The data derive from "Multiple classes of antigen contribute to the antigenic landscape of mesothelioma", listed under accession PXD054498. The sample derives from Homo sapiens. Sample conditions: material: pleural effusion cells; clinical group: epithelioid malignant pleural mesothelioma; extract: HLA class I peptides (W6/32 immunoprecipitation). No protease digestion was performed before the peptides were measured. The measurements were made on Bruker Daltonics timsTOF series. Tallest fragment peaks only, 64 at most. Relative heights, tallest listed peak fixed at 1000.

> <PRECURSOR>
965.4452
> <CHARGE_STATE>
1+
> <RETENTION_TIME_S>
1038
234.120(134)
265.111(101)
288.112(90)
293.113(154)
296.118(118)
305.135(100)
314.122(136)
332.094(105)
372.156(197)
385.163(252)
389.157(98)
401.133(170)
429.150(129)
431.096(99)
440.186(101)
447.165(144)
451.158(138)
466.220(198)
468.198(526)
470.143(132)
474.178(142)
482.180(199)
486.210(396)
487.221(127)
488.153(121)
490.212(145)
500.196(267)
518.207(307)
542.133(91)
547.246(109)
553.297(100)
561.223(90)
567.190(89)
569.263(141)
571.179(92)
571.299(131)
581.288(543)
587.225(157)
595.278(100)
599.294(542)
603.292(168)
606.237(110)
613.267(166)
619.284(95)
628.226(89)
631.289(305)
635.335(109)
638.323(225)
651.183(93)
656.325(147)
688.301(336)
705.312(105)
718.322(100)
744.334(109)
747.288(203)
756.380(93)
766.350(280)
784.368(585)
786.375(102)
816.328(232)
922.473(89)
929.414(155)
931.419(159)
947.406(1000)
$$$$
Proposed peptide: PTDATIGQY
Certainty: 0.95
Competing matches: GELADLGQY (0.05)
More than one sequence is compatible with the scan.
PTMs: none
Chemical formula: C42H64N10O16
Monoisotopic mass: 964.4502 Da
Error: -12.7 ppm
Intensity explained: 33%
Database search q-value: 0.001
Taxon: Homo sapiens
Neutral mass: 964.438 Da
Assignments, assuming the first: int. TDA (288.112); b(3) (314.122); b(4) (385.163); int. TDAT (389.157); b(5)-H2O (468.198); b(5) (486.210); b(5) isotope (487.221); a(6) (571.299); y(5) (581.288); b(6) (599.294); b(7) (656.325); a(8) (756.380); b(8)-H2O (766.350); b(8) (784.368)